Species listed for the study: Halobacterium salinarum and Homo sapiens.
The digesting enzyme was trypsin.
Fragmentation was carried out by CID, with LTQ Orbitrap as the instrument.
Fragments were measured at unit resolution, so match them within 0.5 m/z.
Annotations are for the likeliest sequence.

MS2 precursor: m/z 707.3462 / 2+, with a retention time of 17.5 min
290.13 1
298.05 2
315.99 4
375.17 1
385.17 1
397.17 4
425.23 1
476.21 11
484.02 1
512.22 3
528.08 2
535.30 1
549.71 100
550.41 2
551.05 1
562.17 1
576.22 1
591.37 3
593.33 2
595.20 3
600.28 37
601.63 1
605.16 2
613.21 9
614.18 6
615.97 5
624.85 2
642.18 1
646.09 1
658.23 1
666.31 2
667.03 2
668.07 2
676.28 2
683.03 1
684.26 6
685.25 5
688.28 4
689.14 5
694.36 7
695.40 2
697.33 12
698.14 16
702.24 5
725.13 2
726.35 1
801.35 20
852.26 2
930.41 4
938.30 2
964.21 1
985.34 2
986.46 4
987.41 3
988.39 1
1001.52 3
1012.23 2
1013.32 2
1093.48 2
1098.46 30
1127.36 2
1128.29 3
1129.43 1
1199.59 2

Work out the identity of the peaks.
476.21 is y(4), 605.16 is y(5), 702.24 is y(6), 801.35 is y(7), 930.41 is y(8), 1001.52 is y(9), 1098.46 is y(10), 549.71 is y(10)^2+, 600.28 is y(11)^2+, 315.99 is b(3), 613.21 is b(6), 591.37 is y(11)-18^2+, 298.05 is b(3)-18, 595.20 is b(6)-18, 694.36 is b(7)-18, 698.14 is p-18^2+, 695.40 is b(7)-18 isotope

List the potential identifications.
DVTPAEVPETAER
Confidence in the match: near certain

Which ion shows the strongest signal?
Ion: y(10)^2+. m/z: 549.71. Corresponds to the last 10 residues (PAEVPETAER), charge 2+.

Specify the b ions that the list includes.
b3 and b6.

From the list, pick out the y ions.
y4, y5, y6, y7, y8, y9, y10 and y11.